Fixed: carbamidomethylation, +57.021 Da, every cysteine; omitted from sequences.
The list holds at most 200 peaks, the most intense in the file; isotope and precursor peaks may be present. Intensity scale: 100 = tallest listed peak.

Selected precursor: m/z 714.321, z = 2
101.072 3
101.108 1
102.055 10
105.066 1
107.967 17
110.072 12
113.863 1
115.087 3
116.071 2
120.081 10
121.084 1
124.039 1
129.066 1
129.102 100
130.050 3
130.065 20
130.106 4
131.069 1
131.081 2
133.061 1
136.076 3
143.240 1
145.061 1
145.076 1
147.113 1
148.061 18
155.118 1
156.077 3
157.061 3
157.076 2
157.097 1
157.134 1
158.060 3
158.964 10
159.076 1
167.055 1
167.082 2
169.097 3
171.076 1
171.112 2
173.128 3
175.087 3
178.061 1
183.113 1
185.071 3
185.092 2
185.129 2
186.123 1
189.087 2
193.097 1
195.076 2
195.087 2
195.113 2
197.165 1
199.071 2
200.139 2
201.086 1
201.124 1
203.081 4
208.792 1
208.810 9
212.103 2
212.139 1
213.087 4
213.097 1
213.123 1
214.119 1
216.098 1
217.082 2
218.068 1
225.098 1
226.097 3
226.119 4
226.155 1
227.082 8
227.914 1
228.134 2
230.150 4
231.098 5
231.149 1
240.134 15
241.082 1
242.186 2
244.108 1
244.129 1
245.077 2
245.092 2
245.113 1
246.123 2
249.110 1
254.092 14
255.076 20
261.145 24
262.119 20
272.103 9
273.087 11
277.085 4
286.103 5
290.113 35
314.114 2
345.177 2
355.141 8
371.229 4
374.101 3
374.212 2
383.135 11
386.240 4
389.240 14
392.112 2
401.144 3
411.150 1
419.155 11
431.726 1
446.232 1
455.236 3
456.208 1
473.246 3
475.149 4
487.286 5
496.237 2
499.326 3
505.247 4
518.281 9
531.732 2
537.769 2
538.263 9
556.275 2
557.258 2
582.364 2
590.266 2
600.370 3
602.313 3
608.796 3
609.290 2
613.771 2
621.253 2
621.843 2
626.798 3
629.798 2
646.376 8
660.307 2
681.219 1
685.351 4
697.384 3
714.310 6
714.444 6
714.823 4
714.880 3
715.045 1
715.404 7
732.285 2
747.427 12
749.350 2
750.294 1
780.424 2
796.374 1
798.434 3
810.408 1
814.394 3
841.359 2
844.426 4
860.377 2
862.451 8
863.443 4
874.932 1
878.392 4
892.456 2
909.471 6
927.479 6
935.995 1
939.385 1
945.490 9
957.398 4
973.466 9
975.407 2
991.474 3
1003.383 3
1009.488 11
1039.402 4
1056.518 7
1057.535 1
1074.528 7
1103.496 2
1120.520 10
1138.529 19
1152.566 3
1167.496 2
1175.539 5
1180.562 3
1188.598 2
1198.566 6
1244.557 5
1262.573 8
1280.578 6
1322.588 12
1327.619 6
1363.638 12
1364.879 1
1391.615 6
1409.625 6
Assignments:
148.06: y1 +E
261.15: y2 +L
389.24: y3 +K
518.28: y4 +E
646.38: y5 +K
747.43: y6 +T
374.21: y6++
862.45: y7 +D
431.73: y7++
1009.49: y8 +M[Oxidation]
505.25: y8++
1138.53: y9 +E
290.11: b2 +SW[Oxidation]
419.16: b3 +E
681.22: b5 +M[Oxidation]D
1039.40: b8 +TKE
1167.50: b9 +K
1280.58: b10 +L
130.05: y1-H2O
371.23: y3-H2O
945.49: y8-CH4SO
991.47: y8-H2O
473.25: y8-CH4SO++
496.24: y8-H2O++
1074.53: y9-CH4SO
1120.52: y9-H2O
1322.59: y10-H2O
272.10: b2-H2O
401.14: b3-H2O
975.41: b8-CH4SO
1103.50: b9-CH4SO
1262.57: b10-H2O
262.12: a2
345.18: internal-DTK
374.10: internal-EM[Oxidation]D-H2O
386.24: internal-KEK
392.11: internal-EM[Oxidation]D
487.29: internal-TKEK
499.33: internal-KEKL
101.11: immonium K
102.06: immonium E
Candidates:
  SW[Oxidation]EM[Oxidation]DTKEKLE (0.75)
Observed mass: 1426.627 Da

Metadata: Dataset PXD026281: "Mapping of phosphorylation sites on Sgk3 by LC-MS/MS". Organism: Homo sapiens. Recorded for this sample: strain: HEK 293T cells (expression host); material: purified recombinant Sgk3 protein; extract: GluC digest. Peptides were generated by digestion with Glu-C. Mass spectrometer: Q Exactive. The peak lists were processed by MaxQuant, which moves fragments of known charge to their 1+ m/z.